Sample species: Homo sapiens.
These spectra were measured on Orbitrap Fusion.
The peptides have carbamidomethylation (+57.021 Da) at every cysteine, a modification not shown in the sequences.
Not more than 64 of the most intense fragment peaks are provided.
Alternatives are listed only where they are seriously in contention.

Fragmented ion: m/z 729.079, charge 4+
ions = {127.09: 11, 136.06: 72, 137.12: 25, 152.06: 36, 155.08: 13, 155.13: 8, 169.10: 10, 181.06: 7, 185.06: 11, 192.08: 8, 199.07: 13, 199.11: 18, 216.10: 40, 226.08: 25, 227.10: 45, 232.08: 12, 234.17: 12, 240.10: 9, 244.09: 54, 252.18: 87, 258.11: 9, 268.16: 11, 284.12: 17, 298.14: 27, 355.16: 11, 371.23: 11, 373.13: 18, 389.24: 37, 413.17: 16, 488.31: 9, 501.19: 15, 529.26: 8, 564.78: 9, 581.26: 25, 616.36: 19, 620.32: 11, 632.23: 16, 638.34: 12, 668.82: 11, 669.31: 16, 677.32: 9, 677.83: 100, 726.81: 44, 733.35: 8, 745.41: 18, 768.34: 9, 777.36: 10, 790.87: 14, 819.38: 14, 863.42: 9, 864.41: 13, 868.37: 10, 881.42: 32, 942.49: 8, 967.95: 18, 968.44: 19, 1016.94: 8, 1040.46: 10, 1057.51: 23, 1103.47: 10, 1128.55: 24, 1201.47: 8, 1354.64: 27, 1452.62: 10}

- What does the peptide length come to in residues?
  Residues: 25.

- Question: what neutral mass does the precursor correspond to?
  A neutral mass of 2912.287 Da follows from (m/z − 1.00728) × 4.

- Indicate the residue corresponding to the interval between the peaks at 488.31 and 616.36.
  The residue matching the gap of 128.05 is glutamine (Q), residue mass 128.06.

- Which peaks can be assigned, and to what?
  155.13 = y1+, 252.18 = y2+, 389.24 = y3+, 488.31 = y4+, 616.36 = y5+, 745.41 = y6+, 1040.46 = y8+, 1452.62 = y12+, 726.81 = y12++, 868.37 = y15++, 1016.94 = y18++, 244.09 = b2+, 373.13 = b3+, 501.19 = b4+, 632.23 = b5+, 768.34 = b6+, 881.42 = b7+, 137.12 = y1-H2O+, 234.17 = y2-H2O+, 371.23 = y3-H2O+, 942.49 = y8-H3PO4+, 1057.51 = y9-H3PO4+, 529.26 = y9-H3PO4++, 1128.55 = y10-H3PO4+, 564.78 = y10-H3PO4++, 1354.64 = y12-H3PO4+, 677.83 = y12-H3PO4++, 790.87 = y14-H3PO4++, 819.38 = y15-H3PO4++, 967.95 = y18-H3PO4++, 226.08 = b2-H2O+, 863.42 = b7-H2O+, 864.41 = b7-NH3+, 216.10 = a2+, 127.09 = GP-CO internal, 155.08 = GP internal, 169.10 = PA internal, 199.11 = PE-CO internal, 227.10 = PE internal, 240.10 = EQ-H2O internal, 258.11 = EQ internal, 268.16 = MK(+8) internal, 284.12 = EGP internal, 298.14 = PAE internal, 355.16 = PAEG internal, 413.17 = EGPE internal, 581.26 = PAEGPE internal, 968.44 = y18-H3PO4++ isotope

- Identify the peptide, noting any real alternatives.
  NEEQMK(+8)LPAEGPEPEADS(ph)QEQVHPK(+8)
How sure: 0.99

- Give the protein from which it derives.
  P antigen family member 1 (PAGE1, O75459), residues 88 to 112.

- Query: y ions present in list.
  y1, y2, y3, y4, y5, y6, y8, y12, y15 and y18.

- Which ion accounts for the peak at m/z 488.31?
  That's y4+ at m/z 488.31, in other words the last 4 residues (VHPK), charge 1+.

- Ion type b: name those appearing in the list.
  b2, b3, b4, b5, b6 and b7.